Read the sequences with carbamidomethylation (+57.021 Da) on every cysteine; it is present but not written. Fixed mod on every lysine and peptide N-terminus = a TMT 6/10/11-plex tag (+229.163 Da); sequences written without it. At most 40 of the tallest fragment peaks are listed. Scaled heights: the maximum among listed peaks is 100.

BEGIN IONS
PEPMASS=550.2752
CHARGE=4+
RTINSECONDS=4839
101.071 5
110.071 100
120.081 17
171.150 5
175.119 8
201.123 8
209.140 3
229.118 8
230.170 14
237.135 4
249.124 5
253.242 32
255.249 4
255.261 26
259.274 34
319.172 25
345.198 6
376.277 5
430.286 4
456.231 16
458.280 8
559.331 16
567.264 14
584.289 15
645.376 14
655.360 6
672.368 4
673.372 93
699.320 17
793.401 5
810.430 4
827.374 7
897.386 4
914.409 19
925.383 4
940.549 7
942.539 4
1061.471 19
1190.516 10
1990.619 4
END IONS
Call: DLTNHVVEFSQDQHGSR
Match probability: 99%
Modifications: only the fixed ones | Calculated mass: 2197.0715 Da | Mass error: +0.1 ppm | Source protein: Pumilio RNA-binding family (MGAL_10B090163, A0A8B6G0P4) | Location: 313-329 | Species: Mytilus galloprovincialis | Residues the ladder does not order: G15-S16
Ion assignments:
175.119,y1
319.172,y3
456.231,y4
584.289,y5
699.320,y6
827.374,y7
914.409,y8
1061.471,y9
1190.516,y10
345.198,b1
458.280,b2
559.331,b3
673.372,b4
810.430,b5
567.264,y5-NH3
897.386,y8-NH3
655.360,b4-H2O
793.401,b5-NH3
430.286,a2
645.376,a4
201.123,int VE-CO
209.140,int HV-CO
229.118,int VE
237.135,int HV
101.071,immonium Q
110.071,immonium H
120.081,immonium F
230.170,cleaved tag

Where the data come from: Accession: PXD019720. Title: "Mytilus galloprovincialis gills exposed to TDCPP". The sample comes from Mytilus galloprovincialis. Gill proteins extracted in urea/thiourea/CHAPS, pooled (4 gills), acetone-precipitated, reduced, alkylated, trypsin-digested, TMT6plex-labelled, high-pH reversed-phase fractionated (8 fractions); nanoLC-MS/MS on an LTQ Orbitrap Elite. Sample details: run type: fraction series; material: gills; mixed conditions: control, solvent control (acetone) and TDCPP 10 µg/L at 7 and 28 days; extract: high pH reversed-phase peptide fraction; fraction: fraction 6. The enzyme used for digestion was trypsin. The peptides were measured on LTQ Orbitrap Elite.